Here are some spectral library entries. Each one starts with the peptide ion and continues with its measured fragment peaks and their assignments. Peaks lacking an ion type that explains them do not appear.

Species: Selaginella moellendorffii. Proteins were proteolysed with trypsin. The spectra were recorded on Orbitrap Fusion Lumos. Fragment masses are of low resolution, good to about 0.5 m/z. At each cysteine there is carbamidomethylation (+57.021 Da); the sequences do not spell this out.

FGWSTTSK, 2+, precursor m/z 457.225
448.12 = 100 [parent-H2O++]
709.46 = 49 [y6]
523.52 = 34 [y5]
766.53 = 22 [y7]
391.32 = 11 [b3]
767.47 = 10 [b7]
436.34 = 10 [y4]
205.15 = 5 [b2]
524.39 = 4 [y5 13C]
335.46 = 3 [y3]
Match probability: 99%

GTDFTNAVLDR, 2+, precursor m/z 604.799
596.06 = 100 [parent-H2O++]
788.61 = 47 [y7]
403.28 = 30 [y3 or b4-H2O]
687.52 = 26 [y6]
502.45 = 25 [y4]
573.50 = 23 [y5]
935.66 = 18 [y8]
806.49 = 17 [b8]
690.47 = 16 [b7-NH3]
526.02 = 16 [y9++]
1050.72 = 13 [y9]
919.68 = 11 [b9]
522.37 = 10 [b5]
688.59 = 10 [y6 13C]
574.46 = 9 [y5 13C]
290.24 = 9 [y2]
936.67 = 6 [y8 13C]
707.53 = 6 [b7]
421.31 = 6 [b4]
503.39 = 6 [y4 13C]
393.24 = 5 [a4]
1051.74 = 5 [y9 13C]
691.41 = 5 [b7-NH3 13C]
807.55 = 5 [b8 13C]
619.33 = 4 [b6-NH3]
523.51 = 3 [b5 13C]
494.36 = 3 [a5]
771.48 = 3 [y7-NH3]
636.47 = 3 [b6]
920.68 = 3 [b9 13C]
Match probability: 99%